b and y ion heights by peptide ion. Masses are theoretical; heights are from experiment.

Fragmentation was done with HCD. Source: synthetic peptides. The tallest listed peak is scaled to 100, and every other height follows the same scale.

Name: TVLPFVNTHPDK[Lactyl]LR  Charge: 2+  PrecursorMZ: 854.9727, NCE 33
175.119	10	y1
201.123	75	b2
288.203	3	y2
314.207	8	b3
411.260	2	b4
488.319	24	y3
526.778	7	y8++
576.312	18	y9++
603.346	3	y4
649.846	13	y10++
698.373	89	y11++
700.399	79	y5
754.915	24	y12++
837.458	37	y6
938.505	22	y7
1052.548	62	y8
1151.617	28	y9
1221.626	4	b11
1298.685	22	y10
1395.738	100	y11
1508.822	10	y12

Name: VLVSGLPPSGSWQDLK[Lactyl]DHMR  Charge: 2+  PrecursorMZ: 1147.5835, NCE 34
175.119	22	y1
213.160	26	b2
312.228	5	b3
443.218	58	y3
456.282	14	b5
558.245	11	y4
758.361	6	y5
766.352	6	y12++
814.878	21	y13++
863.404	100	y14++
871.445	31	y6
986.472	9	y7
1114.531	4	y8
1300.610	8	y9
1444.664	5	y11
1531.696	11	y12
1628.749	20	y13
1725.801	66	y14

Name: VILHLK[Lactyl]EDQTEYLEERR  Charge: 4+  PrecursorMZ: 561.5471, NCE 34
166.114	16	y2++
175.119	25	y1
213.160	16	b2
230.635	10	y3++
331.220	6	y2
433.230	15	y6++
463.303	5	b4
497.751	13	y7++
548.275	30	y8++
576.387	5	b5
594.295	2	y13+++
612.304	32	y9++
639.982	75	y14+++
669.818	22	y10++
677.676	41	y15+++
702.389	3	y5
715.371	16	y16+++
734.339	26	y11++
776.503	5	b6
834.397	57	y12++
865.453	5	y6
890.939	100	y13++
892.459	16	b14++
905.545	3	b7
959.469	20	y14++
1020.572	3	b8
1095.543	2	y8